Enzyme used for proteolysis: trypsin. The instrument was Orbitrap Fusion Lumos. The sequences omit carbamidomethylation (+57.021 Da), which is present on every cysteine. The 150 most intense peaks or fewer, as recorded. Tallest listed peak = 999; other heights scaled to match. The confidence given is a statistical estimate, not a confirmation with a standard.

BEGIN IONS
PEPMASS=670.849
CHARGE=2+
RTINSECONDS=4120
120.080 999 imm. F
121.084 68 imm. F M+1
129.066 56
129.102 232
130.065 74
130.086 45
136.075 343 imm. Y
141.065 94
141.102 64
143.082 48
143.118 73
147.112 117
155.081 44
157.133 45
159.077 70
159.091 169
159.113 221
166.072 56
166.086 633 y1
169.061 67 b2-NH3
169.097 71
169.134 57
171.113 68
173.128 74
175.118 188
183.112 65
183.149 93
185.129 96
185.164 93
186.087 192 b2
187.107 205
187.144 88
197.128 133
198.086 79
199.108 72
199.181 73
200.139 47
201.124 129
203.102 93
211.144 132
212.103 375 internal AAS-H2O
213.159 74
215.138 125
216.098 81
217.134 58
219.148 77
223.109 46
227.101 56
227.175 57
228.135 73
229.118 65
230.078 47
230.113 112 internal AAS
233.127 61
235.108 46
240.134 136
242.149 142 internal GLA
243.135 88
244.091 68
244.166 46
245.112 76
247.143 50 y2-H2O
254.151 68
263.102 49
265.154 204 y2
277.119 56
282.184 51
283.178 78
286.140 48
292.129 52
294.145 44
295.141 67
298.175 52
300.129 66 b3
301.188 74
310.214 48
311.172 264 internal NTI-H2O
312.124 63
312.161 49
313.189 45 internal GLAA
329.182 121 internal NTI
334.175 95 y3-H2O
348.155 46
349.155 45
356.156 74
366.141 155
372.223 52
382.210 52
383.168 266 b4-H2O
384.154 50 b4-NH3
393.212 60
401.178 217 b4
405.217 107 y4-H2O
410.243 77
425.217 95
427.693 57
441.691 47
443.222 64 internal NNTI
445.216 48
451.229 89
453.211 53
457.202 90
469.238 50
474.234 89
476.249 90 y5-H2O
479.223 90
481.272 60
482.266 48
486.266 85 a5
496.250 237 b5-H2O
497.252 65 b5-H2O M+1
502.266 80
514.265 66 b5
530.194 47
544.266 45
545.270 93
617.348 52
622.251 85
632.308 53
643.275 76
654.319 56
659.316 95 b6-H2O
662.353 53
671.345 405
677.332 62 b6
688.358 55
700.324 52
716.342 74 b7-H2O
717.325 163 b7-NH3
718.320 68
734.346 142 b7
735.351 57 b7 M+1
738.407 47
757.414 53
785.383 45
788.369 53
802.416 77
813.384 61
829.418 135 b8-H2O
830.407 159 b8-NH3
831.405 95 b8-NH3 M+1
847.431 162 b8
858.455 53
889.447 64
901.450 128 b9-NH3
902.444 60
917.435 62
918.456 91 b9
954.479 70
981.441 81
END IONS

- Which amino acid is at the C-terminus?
  F = phenylalanine.

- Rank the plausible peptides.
    ANNTIYGLAASVF (very strong)

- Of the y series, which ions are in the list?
  y1 and y2.

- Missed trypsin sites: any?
  It has none.